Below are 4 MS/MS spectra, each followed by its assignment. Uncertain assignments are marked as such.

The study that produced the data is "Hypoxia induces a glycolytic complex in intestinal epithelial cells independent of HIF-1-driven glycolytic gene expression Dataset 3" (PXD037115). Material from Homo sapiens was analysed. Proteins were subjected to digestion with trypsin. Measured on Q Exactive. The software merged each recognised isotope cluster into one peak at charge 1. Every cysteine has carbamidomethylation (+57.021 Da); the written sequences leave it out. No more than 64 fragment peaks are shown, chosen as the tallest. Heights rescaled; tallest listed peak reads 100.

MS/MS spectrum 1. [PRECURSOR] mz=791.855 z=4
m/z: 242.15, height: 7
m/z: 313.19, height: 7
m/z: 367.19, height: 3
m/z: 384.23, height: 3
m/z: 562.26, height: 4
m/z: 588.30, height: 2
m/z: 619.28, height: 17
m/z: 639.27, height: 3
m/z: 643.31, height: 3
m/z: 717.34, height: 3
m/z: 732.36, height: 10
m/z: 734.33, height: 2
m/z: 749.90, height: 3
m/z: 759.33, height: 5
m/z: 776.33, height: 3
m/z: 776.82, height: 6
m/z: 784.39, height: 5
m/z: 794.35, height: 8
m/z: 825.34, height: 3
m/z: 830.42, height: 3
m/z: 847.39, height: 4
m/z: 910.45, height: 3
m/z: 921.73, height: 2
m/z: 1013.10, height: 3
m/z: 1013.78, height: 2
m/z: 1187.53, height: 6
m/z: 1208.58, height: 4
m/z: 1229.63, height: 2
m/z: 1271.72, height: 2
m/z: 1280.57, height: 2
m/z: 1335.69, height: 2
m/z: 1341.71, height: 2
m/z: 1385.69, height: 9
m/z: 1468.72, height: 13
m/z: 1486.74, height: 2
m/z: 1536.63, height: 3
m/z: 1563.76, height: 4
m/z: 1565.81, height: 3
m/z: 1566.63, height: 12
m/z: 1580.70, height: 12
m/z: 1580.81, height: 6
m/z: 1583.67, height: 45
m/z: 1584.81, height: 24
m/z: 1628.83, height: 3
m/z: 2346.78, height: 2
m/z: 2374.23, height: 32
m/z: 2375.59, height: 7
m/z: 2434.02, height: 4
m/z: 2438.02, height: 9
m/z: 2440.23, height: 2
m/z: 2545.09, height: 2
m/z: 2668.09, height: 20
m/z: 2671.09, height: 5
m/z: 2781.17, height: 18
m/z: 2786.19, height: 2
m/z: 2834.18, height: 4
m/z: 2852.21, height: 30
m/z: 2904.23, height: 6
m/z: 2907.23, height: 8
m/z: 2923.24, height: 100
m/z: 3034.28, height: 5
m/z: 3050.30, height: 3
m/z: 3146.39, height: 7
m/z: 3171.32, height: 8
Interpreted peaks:
mz,ion
242.15,b2+
313.19,b3+
367.19,b4-NH3+
384.23,b4+
562.26,y6+
619.28,y7+
732.36,y8+
847.39,y9+
2438.02,y25+
2668.09,y27+
2781.17,y28+
2834.18,y29-H2O+
2852.21,y29+
2923.24,y30+
3034.28,y31-NH3+
Top hit: LQAALDDEEAGGRPAMEPGNGSLDLGGDSAGR with a potassium ion in place of a proton (+37.956 Da); the site is not settled (prob. 40%); else other (prob. 60%)
Precursor neutral mass: 3163.391 Da

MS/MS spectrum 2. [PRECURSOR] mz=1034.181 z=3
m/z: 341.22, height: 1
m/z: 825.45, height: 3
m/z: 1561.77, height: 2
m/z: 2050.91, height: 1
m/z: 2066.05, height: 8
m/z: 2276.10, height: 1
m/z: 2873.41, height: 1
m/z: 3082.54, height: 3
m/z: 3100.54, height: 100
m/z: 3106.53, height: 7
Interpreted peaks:
mz,ion
341.22,b3+
825.45,y7+
1561.77,b14+
2276.10,b21+
2873.41,y26+
3100.54,precursor+
Top hit: NIILEEGKEILVGDVGQTVDDPYATFVK and a calcium ion in place of two protons (+37.947 Da), position not fixed by the fragments (prob. 40%); else other (prob. 60%)
Precursor neutral mass: 3099.521 Da

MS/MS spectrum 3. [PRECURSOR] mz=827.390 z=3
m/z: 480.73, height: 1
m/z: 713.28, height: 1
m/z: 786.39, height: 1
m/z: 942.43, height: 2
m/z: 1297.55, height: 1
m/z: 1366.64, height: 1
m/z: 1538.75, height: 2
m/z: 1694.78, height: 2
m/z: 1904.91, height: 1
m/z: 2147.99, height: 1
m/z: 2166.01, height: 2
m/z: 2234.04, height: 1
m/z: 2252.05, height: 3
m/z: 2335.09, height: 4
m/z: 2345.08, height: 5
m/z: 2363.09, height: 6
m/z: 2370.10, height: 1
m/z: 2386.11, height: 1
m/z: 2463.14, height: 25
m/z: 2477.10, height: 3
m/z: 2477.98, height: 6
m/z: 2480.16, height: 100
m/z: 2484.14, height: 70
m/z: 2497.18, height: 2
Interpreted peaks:
mz,ion
713.28,b8-H2O+
786.39,y8+
942.43,b10+
1297.55,b13+
1538.75,y14+
1694.78,b16+
1904.91,b18+
2147.99,b21+
2335.09,y23-NH3+
2345.08,b23-H2O+
2363.09,b23+
2480.16,precursor+
Top hit: QGGASQSDKT[-18.0106]PEELFHPLGADSQV (prob. 15%); else QGGASQSD[-18.0106]KTPEELFHPLGADSQV (prob. 10%); else QGGAS[-18.0106]QSDKTPEELFHPLGADSQV (prob. 5%); else QGGASQS[-18.0106]DKTPEELFHPLGADSQV (prob. 5%); else other (prob. 65%)
Precursor neutral mass: 2479.148 Da

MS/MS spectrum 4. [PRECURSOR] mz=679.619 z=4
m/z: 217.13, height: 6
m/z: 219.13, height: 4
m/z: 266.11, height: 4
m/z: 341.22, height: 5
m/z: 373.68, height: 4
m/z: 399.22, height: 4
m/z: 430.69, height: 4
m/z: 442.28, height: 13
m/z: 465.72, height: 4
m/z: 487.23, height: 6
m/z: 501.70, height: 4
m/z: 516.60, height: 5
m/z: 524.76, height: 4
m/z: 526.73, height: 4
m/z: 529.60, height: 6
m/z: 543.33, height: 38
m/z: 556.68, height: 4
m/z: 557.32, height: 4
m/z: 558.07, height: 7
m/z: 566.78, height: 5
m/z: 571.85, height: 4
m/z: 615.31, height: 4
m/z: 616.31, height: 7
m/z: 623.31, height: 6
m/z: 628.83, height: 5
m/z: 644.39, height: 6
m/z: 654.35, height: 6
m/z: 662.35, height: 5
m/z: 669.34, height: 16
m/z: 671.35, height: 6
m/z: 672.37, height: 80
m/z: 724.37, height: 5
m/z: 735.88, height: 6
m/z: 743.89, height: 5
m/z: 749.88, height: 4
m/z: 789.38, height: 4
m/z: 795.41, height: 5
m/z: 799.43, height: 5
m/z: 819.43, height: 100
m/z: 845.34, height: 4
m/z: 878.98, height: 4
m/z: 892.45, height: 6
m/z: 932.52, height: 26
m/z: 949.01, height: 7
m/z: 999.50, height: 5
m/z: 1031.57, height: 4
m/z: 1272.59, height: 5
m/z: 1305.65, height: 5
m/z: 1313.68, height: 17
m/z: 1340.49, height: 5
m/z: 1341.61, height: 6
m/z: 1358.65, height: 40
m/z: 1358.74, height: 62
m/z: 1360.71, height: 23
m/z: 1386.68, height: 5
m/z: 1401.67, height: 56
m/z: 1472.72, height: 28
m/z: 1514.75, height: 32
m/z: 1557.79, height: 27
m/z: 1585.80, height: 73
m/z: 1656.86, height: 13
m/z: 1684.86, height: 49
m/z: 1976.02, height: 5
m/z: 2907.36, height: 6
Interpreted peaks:
mz,ion
399.22,internal DLAV
442.28,y4+
487.23,b8++
543.33,y5+
557.32,y10-NH3++
654.35,y6-H2O+
672.37,y6+
819.43,y7+
932.52,y8+
949.01,b17++
1401.67,b12+
1514.75,b13+
1557.79,a14+
1585.80,b14+
1656.86,a15+
1684.86,b15+
Top hit: IKEDEDDKTVLDLAVVLFETAT[-18.0106]LR (prob. 75%); else IKEDEDDKTVLDLAVVLFET[-18.0106]ATLR (prob. 10%); else other (prob. 15%)
Organism: Homo sapiens | Precursor neutral mass: 2714.447 Da